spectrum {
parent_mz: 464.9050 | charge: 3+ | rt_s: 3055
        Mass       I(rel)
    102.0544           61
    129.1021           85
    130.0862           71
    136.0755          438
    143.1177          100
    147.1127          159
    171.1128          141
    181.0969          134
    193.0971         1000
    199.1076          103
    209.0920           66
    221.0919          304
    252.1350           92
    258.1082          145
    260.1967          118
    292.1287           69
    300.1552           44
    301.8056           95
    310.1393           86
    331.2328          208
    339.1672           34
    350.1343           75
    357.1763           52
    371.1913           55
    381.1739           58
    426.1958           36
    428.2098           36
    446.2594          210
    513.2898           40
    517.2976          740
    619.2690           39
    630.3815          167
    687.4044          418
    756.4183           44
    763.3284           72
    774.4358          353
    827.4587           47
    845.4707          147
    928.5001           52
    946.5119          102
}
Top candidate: GYEPTASGLADALK, probability 99%
Error: -0.1 ppm
Share of listed intensity explained: 91%
Cleavages seen: 12 of 13
Order not shown by the fragments: G1-Y2
Peaks accounted for: y1+ at 147.1127, y2+ at 260.1967, y3+ at 331.2328, y4+ at 446.2594, y5+ at 517.2976, y6+ at 630.3815, y7+ at 687.4044, y8+ at 774.4358, y9+ at 845.4707, y10+ at 946.5119, b2+ at 221.0919, b3+ at 350.1343, b6+ at 619.2690, b8+ at 763.3284, y1-H2O+ at 129.1021, y1-NH3+ at 130.0862, y8-H2O+ at 756.4183, y9-H2O+ at 827.4587, y10-H2O+ at 928.5001, y11-H2O++ at 513.2898, a2+ at 193.0971, int(GL-CO) at 143.1177, int(GL) at 171.1128, int(PT-H2O) at 181.0969, int(PT) at 199.1076, int(ADA) at 258.1082, int(LAD) at 300.1552, int(PTAS) at 357.1763, int(LADA) at 371.1913, Imm-E at 102.0544, Imm-Y at 136.0755

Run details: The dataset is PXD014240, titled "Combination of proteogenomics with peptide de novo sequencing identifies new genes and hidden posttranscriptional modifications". The sample comes from Sordaria macrospora. The sample: strain: R19027 (wild type); genotype: wild type; genome: PRJNA391581; material: mycelium; time: 7 days; medium: BMM liquid medium; method: trypsin digestion, pH 8. Digestion protease: trypsin.